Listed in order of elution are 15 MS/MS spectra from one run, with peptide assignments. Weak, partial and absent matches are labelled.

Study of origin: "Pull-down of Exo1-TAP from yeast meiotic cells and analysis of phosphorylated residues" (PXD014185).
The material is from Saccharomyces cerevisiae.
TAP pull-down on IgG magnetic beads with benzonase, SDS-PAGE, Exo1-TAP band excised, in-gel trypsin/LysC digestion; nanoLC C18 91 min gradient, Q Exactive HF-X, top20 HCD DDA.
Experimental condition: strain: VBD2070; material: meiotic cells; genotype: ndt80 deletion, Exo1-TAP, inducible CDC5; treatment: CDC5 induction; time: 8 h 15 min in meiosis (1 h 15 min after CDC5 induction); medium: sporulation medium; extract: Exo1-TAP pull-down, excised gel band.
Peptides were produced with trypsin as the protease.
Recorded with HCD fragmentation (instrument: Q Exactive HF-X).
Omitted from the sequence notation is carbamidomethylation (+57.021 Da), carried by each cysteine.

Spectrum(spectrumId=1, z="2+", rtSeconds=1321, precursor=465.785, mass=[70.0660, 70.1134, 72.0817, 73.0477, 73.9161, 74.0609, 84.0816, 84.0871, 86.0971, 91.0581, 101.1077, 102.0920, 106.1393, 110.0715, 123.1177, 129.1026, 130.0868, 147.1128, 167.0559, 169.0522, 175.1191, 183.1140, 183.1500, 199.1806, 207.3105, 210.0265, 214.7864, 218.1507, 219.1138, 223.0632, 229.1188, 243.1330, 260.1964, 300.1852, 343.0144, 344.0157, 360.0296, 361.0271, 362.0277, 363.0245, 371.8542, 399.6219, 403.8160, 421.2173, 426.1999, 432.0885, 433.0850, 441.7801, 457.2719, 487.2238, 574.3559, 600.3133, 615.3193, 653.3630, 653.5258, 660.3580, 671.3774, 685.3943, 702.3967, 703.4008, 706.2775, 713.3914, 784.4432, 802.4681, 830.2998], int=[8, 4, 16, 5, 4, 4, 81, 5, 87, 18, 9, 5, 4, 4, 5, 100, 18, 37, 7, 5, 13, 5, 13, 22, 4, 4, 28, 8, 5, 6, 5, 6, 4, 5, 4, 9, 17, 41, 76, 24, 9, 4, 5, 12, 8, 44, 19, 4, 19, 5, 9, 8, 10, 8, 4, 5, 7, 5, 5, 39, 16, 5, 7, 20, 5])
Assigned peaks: y1 +K 147.11, y2 +I 260.20, y5 +VNT 574.36, y6 +E 703.40, y7 +V 802.47, b6 671.38, y1-H2O 129.10, y1-NH3 130.09, y6-H2O 685.39, b6-H2O 653.36, a1 101.11, parent-NH3^2+ 457.27, imm. V 72.08, imm. T 74.06, imm. K-NH3 84.08, imm. L/I 86.10
Leading candidate: KVEVNTIK (confidence 90%)
Neutral mass: 929.555 Da

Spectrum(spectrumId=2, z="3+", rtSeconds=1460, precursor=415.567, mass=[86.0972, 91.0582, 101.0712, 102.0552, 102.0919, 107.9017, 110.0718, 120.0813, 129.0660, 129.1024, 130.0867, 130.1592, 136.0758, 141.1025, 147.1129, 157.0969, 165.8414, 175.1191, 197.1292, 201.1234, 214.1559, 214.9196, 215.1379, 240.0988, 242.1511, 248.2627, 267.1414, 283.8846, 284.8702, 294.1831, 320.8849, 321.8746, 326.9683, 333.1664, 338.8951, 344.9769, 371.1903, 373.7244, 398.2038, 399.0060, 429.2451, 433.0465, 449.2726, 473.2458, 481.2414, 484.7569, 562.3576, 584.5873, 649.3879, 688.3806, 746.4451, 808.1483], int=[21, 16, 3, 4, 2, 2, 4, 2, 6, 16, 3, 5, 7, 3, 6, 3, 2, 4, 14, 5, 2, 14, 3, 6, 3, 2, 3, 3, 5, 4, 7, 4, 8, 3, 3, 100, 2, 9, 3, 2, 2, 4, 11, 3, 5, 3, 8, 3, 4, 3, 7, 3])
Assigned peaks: y1 +K 147.11, y4 +SSK 449.27, y5 +L 562.36, y6 +S 649.39, y7 +P 746.45, y7^2+ 373.72, b2 +QI 242.15, b3 +E 371.19, y1-H2O 129.10, y1-NH3 130.09, y8-NH3^2+ 429.25, b4-H2O 481.24, a1 101.07, a2 214.16, imm. L/I 86.10, imm. E 102.06
Leading candidate: QIEQPSLSSKK (confidence 99%)
Neutral mass: 1243.679 Da

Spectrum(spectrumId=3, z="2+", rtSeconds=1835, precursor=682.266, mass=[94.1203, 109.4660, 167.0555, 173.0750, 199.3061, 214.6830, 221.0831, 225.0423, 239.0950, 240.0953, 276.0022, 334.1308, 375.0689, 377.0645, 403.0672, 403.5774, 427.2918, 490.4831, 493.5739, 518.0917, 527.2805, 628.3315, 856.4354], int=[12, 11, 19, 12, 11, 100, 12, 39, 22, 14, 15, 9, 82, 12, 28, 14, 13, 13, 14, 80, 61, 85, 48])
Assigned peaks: no ion series assigned
Leading candidate: not identified
Neutral mass: 1362.517 Da

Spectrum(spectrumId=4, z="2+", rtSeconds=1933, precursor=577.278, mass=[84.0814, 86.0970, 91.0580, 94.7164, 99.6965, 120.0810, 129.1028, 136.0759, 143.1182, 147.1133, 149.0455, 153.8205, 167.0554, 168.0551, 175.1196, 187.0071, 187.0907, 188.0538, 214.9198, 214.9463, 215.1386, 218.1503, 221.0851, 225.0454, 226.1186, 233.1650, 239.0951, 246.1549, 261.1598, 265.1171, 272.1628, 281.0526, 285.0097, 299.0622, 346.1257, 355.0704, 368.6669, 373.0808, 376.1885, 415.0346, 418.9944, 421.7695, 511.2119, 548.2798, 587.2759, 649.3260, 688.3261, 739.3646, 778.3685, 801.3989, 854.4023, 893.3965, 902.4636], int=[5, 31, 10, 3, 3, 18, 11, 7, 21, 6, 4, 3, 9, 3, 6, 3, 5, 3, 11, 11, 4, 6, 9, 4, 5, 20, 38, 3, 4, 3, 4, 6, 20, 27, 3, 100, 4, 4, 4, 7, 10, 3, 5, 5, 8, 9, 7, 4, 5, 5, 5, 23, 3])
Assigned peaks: y1 +R 175.12, y2 +A 246.15, y5 +SSQ 548.28, y6 +T 649.33, y7 +E 778.37, y8 +D 893.40, b2 +LF 261.16, b3 +D 376.19, a2 233.17, int(DET) 346.13, imm. L/I 86.10, imm. F 120.08
Leading candidate: LFDETSSQAR (confidence 90%)
Neutral mass: 1152.541 Da

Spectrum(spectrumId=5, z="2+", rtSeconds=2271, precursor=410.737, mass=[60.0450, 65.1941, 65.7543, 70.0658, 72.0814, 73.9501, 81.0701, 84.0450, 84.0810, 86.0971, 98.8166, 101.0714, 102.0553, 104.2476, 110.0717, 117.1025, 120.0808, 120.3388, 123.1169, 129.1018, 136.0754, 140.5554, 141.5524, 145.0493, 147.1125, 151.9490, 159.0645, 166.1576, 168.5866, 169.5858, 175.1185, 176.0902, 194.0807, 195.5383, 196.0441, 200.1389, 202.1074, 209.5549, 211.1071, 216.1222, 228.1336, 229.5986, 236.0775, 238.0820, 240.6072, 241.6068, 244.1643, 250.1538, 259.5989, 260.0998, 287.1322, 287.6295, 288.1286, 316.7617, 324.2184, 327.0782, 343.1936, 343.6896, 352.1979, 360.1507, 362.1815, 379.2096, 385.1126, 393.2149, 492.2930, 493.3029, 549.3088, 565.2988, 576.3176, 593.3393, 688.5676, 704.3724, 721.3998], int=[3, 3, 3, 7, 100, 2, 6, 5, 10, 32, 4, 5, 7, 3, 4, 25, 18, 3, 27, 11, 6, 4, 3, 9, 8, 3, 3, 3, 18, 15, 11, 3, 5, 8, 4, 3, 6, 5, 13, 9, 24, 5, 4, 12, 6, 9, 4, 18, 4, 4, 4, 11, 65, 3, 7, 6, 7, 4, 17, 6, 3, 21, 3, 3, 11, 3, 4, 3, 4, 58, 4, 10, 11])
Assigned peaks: y1 +R 175.12, y3 +GF 379.21, y4 +L 492.29, y5 +T 593.34, y6 +Q 721.40, b2 +VQ 228.13, y3-NH3 362.18, y5-NH3 576.32, y6-NH3 704.37, y6-H2O^2+ 352.20, b2-NH3 211.11, a2 200.14, imm. V 72.08, imm. Q-NH3 84.05, imm. L/I 86.10, imm. Q 101.07, imm. F 120.08
Leading candidate: VQTLGFR (confidence 85%); alternatively none of these (confidence 15%)
Neutral mass: 819.459 Da

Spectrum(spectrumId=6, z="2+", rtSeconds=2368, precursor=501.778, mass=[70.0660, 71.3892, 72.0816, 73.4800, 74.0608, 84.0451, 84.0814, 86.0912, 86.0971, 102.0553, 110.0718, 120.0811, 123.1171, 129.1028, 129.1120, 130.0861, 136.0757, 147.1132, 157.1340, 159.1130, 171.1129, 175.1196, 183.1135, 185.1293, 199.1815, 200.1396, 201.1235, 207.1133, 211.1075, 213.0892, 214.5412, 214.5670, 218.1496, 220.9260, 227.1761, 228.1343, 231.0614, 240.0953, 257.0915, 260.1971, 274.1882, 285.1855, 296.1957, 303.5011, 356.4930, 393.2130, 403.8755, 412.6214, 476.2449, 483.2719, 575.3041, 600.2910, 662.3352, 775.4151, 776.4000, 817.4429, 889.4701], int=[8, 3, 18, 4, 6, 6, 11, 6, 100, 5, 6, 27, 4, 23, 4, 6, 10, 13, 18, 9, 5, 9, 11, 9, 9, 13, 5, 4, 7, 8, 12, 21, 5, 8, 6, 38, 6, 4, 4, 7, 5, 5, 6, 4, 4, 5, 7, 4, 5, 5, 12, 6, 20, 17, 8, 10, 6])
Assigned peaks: y1 +K 147.11, y2 +A 218.15, y5 +VEE 575.30, y6 +S 662.34, y7 +I 775.42, y8 +N 889.47, b2 +LN 228.13, y1-H2O 129.10, y1-NH3 130.09, y2-NH3 201.12, b2-NH3 211.11, a2 200.14, imm. V 72.08, imm. E-H2O 84.05, imm. K-NH3 84.08, imm. L/I 86.10, imm. E 102.06
Leading candidate: LNISVEEAK (confidence 95%)
Neutral mass: 1001.541 Da

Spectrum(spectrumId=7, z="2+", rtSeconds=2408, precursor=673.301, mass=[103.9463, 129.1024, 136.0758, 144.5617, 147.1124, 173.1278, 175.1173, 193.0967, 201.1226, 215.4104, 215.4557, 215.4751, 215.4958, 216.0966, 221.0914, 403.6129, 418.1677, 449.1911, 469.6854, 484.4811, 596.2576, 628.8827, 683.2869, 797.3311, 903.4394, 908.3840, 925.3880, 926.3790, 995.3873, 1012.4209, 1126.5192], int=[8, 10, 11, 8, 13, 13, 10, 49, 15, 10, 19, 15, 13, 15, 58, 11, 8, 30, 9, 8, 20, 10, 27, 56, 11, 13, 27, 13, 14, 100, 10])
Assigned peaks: y1 +R 175.12, y4 +GCG 449.19, y5 +F 596.26, y6 +S 683.29, y7 +N 797.33, y8 +Q 925.39, y9 +S 1012.42, b2 +GY 221.09, y9-NH3 995.39, a2 193.10, int(IS-CO) 173.13, int(IS) 201.12, int(SQ) 216.10, imm. Y 136.08
Leading candidate: GYISQNSFGCGR (confidence 99%)
Neutral mass: 1344.587 Da

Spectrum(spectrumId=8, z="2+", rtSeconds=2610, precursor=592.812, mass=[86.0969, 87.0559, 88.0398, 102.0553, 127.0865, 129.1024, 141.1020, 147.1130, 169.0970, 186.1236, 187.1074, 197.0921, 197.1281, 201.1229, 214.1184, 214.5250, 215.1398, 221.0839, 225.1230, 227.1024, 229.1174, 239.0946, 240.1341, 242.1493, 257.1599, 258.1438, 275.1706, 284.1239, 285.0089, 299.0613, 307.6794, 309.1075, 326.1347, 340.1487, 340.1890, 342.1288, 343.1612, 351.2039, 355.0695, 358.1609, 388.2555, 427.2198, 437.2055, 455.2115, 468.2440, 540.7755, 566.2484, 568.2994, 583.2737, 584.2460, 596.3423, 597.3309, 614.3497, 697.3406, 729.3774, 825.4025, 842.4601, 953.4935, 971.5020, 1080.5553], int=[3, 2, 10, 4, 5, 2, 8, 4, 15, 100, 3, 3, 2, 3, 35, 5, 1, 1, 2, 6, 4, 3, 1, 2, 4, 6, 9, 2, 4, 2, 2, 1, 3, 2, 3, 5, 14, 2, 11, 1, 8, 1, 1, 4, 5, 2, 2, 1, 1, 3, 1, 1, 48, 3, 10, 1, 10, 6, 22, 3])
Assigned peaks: no ion series assigned
Leading candidate: no peptide assigned
Neutral mass: 1183.609 Da

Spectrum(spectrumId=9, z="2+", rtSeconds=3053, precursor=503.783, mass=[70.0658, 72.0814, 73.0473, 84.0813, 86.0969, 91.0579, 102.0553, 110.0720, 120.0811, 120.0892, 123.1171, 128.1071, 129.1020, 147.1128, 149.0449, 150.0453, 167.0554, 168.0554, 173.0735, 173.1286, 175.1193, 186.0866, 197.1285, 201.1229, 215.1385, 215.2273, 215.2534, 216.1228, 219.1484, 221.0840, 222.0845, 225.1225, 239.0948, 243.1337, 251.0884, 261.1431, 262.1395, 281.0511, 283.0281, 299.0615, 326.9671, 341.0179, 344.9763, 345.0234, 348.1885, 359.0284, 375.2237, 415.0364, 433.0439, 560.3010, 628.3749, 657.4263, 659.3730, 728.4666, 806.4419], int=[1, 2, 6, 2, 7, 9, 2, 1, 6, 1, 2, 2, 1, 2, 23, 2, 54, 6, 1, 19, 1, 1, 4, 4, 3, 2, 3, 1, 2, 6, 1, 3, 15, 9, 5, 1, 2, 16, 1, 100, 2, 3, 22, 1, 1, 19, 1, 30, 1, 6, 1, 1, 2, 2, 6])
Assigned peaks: y1 +K 147.11, y2 +D 262.14, y3 +L 375.22, y5 +GQ 560.30, y6 +V 659.37, y7 +F 806.44, b2 +SI 201.12, b3 +F 348.19, y1-H2O 129.10, a2 173.13, imm. V 72.08, imm. K-NH3 84.08, imm. L/I 86.10, imm. F 120.08
Leading candidate: SIFVGQLDK (confidence 85%); alternatively none of these (confidence 15%)
Neutral mass: 1005.551 Da

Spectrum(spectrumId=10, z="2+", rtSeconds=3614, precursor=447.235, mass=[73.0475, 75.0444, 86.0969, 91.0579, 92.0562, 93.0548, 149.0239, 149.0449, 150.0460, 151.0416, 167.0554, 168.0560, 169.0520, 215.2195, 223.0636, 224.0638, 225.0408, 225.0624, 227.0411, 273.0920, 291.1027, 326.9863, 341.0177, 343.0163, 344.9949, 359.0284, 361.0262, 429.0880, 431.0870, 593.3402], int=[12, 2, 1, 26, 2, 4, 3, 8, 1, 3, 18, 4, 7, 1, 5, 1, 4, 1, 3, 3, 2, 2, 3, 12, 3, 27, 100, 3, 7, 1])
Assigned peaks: y5 593.34, imm. L/I 86.10
Leading candidate: NWSIFAR (confidence 40%); alternatively none of these (confidence 60%)
Neutral mass: 892.455 Da

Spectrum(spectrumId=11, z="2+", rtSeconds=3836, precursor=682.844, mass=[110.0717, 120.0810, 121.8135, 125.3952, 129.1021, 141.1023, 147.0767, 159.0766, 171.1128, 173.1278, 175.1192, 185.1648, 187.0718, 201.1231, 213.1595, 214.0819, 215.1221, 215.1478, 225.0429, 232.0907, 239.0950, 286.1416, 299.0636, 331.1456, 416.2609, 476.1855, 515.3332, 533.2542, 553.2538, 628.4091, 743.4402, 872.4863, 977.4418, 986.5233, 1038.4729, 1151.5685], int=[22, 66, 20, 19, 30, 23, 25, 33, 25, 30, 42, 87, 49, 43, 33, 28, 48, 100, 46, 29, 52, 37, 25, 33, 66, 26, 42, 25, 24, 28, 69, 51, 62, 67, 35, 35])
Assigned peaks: y1 +R 175.12, y4 +GAL 416.26, y5 +V 515.33, y6 +I 628.41, y7 +D 743.44, y8 +E 872.49, y9 +N 986.52, b3 +SSG 232.09, b3-H2O 214.08, b5-NH3 476.19, a2 147.08, imm. F 120.08
Leading candidate: SSGFNEDIVGALR (confidence 99%)
Neutral mass: 1363.673 Da

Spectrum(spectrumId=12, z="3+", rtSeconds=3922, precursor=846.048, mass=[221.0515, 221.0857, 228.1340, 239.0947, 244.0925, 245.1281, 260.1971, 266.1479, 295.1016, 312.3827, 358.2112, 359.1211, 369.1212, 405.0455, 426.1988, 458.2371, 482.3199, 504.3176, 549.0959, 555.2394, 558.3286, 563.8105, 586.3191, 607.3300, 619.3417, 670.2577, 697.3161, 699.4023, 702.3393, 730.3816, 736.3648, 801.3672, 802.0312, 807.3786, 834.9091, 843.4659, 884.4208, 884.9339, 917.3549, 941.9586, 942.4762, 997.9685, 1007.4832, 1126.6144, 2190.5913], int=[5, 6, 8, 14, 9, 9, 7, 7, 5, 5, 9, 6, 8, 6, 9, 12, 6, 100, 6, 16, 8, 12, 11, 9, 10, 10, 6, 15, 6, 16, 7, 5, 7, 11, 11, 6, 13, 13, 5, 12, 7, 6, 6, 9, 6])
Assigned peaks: no ion series assigned
Leading candidate: no peptide assigned
Neutral mass: 2535.122 Da

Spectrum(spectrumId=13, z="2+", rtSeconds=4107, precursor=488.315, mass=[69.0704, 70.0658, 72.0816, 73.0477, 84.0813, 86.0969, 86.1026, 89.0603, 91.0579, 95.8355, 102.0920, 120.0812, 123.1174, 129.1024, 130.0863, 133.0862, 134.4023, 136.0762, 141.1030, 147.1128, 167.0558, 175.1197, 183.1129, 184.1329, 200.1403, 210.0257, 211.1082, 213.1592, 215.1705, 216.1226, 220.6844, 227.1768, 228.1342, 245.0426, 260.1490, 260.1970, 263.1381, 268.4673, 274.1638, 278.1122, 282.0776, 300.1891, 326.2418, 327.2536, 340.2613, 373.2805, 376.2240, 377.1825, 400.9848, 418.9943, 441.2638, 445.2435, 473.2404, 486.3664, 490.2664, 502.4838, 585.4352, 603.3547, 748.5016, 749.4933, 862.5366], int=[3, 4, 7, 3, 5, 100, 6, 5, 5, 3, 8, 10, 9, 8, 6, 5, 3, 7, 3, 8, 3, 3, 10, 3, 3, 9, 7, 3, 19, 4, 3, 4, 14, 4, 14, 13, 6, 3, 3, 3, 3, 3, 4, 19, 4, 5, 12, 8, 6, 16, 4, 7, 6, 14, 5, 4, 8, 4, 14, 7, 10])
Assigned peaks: y1 +K 147.11, y2 +L 260.20, y3 +L 373.28, y4 +L 486.37, y5 +V 585.44, y6 +Y 748.50, y7 +N 862.54, b2 +IN 228.13, b4 +YV 490.27, b5 +L 603.35, y1-H2O 129.10, y1-NH3 130.09, b2-NH3 211.11, b4-NH3 473.24, a2 200.14, int(VL) 213.16, int(LL) 227.18, int(YV) 263.14, int(NY) 278.11, int(VLL) 326.24, int(LLL) 340.26, int(YVL) 376.22, int(NYV) 377.18, imm. V 72.08, imm. K-NH3 84.08, imm. L/I 86.10, imm. Y 136.08
Leading candidate: INYVLLLK (confidence 99%)
Neutral mass: 974.615 Da

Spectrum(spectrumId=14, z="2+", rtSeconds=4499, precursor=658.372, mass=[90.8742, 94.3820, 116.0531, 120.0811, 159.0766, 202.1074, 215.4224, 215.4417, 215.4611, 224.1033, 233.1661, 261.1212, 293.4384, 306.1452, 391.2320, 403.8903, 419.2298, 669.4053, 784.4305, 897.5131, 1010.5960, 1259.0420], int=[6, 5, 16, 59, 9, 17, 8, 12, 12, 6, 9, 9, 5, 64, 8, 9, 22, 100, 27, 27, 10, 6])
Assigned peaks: no ion series assigned
Leading candidate: not identified
Neutral mass: 1314.729 Da

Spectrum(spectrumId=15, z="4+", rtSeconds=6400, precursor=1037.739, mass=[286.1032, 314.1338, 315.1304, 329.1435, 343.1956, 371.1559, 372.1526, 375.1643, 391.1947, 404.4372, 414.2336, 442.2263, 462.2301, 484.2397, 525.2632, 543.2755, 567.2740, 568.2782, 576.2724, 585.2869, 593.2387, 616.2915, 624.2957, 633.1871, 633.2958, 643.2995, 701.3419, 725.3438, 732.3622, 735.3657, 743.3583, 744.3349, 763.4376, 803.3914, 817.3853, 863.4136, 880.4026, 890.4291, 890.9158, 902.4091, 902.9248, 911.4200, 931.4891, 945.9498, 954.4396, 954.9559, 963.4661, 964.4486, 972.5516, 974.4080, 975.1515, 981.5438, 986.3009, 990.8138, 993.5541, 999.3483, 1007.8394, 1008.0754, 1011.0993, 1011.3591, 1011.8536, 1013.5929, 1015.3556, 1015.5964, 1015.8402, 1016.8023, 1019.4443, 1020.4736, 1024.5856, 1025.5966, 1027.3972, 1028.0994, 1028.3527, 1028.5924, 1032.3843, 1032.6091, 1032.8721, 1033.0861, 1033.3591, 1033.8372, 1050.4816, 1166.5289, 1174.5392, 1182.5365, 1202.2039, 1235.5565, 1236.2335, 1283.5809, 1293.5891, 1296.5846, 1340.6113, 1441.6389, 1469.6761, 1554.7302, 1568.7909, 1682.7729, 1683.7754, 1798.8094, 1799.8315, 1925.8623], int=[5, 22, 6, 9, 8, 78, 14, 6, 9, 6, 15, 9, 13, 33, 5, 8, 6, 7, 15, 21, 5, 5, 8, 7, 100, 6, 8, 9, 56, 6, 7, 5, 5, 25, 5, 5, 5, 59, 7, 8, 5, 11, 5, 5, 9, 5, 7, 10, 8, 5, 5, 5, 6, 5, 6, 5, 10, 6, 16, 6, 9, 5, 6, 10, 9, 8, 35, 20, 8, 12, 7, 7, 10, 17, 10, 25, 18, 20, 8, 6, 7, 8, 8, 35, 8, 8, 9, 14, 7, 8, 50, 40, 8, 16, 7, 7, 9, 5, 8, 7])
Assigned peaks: no ion series assigned
Leading candidate: unknown
Neutral mass: 4146.927 Da